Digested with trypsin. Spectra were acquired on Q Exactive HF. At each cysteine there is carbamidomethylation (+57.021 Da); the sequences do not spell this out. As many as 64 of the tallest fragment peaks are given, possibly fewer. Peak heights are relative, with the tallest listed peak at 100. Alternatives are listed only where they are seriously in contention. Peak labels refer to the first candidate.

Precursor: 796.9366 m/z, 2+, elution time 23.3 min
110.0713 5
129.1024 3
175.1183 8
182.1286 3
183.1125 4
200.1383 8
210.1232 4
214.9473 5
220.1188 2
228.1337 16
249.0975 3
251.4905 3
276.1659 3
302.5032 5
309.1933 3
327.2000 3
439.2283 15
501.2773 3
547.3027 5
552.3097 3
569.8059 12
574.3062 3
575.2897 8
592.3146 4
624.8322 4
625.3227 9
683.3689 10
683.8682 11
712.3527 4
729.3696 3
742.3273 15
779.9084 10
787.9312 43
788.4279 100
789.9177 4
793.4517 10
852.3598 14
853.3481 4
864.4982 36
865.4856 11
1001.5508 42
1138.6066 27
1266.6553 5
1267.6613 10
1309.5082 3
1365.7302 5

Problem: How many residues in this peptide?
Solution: Number of residues: 13.

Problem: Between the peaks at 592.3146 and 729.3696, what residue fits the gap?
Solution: Taking the difference yields 137.0550, in agreement with histidine (H), residue mass 137.0589.

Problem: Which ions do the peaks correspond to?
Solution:
m/z 110.0713: Imm-H
m/z 175.1183: y1
m/z 200.1383: a2
m/z 210.1232: b2-H2O
m/z 228.1337: b2
m/z 276.1659: y2
m/z 309.1933: b3-H2O
m/z 327.2000: b3
m/z 439.2283: y3
m/z 501.2773: y8++
m/z 552.3097: y4
m/z 569.8059: y9++
m/z 574.3062: b5-H2O
m/z 575.2897: b5-NH3
m/z 592.3146: b5
m/z 624.8322: y10-H2O++
m/z 625.3227: y10-NH3++
m/z 683.3689: y11++
m/z 683.8682: y11++ 13C
m/z 712.3527: b6-NH3
m/z 729.3696: b6
m/z 787.9312: precursor-H2O++
m/z 788.4279: precursor-NH3++
m/z 793.4517: y6
m/z 864.4982: y7
m/z 1001.5508: y8
m/z 1138.6066: y9
m/z 1266.6553: y10
m/z 1365.7302: y11

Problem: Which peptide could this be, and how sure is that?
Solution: QVVQHHAQLIYTR
Estimated probability: 99%
Next best: -

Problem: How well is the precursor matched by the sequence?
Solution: The calculated m/z is 796.9364, so the error is +0.2 ppm.